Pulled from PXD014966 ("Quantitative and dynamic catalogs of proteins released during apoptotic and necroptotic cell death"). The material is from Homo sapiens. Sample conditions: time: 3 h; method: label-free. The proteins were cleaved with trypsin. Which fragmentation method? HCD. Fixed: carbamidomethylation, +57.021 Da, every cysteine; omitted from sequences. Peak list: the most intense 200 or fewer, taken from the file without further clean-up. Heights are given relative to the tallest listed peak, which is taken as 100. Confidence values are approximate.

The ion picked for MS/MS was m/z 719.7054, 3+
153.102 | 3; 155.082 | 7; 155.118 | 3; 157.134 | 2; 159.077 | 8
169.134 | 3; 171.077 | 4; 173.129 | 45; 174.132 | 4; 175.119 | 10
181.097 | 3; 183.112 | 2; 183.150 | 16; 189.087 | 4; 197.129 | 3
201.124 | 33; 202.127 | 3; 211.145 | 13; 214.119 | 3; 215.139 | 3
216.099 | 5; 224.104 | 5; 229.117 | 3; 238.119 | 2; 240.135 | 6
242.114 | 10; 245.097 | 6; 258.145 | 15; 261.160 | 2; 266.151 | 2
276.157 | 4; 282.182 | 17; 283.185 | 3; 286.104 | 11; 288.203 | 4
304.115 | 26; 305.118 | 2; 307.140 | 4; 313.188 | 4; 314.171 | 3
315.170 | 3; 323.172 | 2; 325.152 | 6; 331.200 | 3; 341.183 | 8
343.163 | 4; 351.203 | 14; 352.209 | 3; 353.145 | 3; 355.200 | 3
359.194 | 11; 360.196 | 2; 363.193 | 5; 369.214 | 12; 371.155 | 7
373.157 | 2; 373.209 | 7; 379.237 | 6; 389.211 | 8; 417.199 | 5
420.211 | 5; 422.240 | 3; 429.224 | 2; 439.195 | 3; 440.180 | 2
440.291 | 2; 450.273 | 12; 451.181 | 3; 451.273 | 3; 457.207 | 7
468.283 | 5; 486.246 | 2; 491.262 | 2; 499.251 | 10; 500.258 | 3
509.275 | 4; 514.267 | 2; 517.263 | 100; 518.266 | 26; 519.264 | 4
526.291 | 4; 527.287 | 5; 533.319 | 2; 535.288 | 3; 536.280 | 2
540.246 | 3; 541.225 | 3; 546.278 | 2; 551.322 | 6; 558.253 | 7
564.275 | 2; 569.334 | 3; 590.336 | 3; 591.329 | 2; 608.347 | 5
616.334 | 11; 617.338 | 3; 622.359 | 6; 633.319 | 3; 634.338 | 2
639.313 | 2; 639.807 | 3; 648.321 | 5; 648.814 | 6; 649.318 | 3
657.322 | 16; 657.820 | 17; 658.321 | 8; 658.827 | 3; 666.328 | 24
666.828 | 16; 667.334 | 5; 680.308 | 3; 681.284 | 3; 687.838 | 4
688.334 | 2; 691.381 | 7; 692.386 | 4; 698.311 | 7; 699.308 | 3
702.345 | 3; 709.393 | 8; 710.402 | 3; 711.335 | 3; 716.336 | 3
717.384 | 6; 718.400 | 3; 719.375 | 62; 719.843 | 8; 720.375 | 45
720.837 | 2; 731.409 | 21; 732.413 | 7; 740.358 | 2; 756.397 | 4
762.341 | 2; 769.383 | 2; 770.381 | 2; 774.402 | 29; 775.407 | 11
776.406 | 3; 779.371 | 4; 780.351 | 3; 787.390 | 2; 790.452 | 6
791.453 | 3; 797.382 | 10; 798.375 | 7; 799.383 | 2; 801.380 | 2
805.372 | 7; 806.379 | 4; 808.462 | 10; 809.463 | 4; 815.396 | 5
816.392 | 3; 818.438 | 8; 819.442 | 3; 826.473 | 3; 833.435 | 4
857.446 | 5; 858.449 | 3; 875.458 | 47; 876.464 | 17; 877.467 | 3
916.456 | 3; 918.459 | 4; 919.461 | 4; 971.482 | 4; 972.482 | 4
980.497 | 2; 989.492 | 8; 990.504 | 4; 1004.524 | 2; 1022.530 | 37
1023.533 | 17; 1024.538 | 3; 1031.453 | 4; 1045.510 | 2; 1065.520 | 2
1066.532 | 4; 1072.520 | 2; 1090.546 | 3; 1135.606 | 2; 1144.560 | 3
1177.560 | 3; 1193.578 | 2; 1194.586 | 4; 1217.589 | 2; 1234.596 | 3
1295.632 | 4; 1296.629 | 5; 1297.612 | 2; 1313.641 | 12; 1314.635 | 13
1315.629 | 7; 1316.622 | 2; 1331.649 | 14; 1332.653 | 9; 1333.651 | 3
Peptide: TVGTPIASVPGSTNTGTVPGSEK
Confidence: 99%
Other possibilities: -
Modified residues: none; Theoretical neutral mass: 2156.0961 Da; Mass error: -0.8 ppm; Matched intensity: 55%; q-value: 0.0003; Measured neutral mass: 2156.094 Da; Order taken from the database: T1-V2, P5-I6, A7-V9, E22-K23
Labelled peaks:
- int. PG, 155.082
- int. GT, 159.077
- int. VP-CO, 169.134
- a2, 173.129
- a2+i, 174.132
- b2-H2O, 183.112
- int. PI-CO, 183.150
- int. VP, 197.129
- b2, 201.124
- b2+i, 202.127
- int. PI, 211.145
- int. TN, 216.099
- int. PGS-H2O, 224.104
- b3-H2O, 240.135
- int. PGS, 242.114
- b3, 258.145
- y2, 276.157
- int. PIA, 282.182
- int. PIA+i, 283.185
- a4, 331.200
- b4-H2O, 341.183
- int. PGST, 343.163
- int. VGTP, 355.200
- b4, 359.194
- b4+i, 360.196
- y3, 363.193
- int. GTPI, 369.214
- int. PGSE, 371.155
- y4, 420.211
- y9-H2O^2, 429.224
- int. PGSTN, 457.207
- int. PIASV, 468.283
- y10-H2O^2, 486.246
- y5-H2O, 499.251
- y5-H2O+i, 500.258
- y5, 517.263
- y5+i, 518.266
- b6-H2O, 551.322
- int. PGSTNT, 558.253
- b6, 569.334
- y6, 616.334
- y6+i, 617.338
- b7-H2O, 622.359
- y14-H2O^2, 657.322
- y14-NH3^2, 657.820
- y14-NH3^2+i, 658.321
- y14-NH3^2+2i, 658.827
- y14^2, 666.328
- y14^2+i, 666.828
- y14^2+2i, 667.334
- b8-H2O, 709.393
- b8-H2O+i, 710.402
- y7, 717.384
- y8-H2O, 756.397
- y8, 774.402
- y8+i, 775.407
- y8+2i, 776.406
- b9-H2O, 808.462
- b9-H2O+i, 809.463
- b9, 826.473
- y9-H2O, 857.446
- y9-H2O+i, 858.449
- y9, 875.458
- y9+i, 876.464
- y9+2i, 877.467
- y10-H2O, 971.482
- y10-H2O+i, 972.482
- y10, 989.492
- y10+i, 990.504
- y11-H2O, 1072.520
- y11, 1090.546
- y12, 1177.560
- y13, 1234.596
- y14-H2O, 1313.641
- y14-NH3, 1314.635
- y14-NH3+i, 1315.629
- y14-NH3+2i, 1316.622
- y14, 1331.649
- y14+i, 1332.653
- y14+2i, 1333.651
Probable co-eluting peptide: TSDIFGSPVTATSR, charge 2, m/z 719.87; its peaks: y1 175.119, b2 189.087, b3 304.115, b4 417.199, y5 535.288, y7 731.409, b8 805.372, y8 818.438, y10 1022.530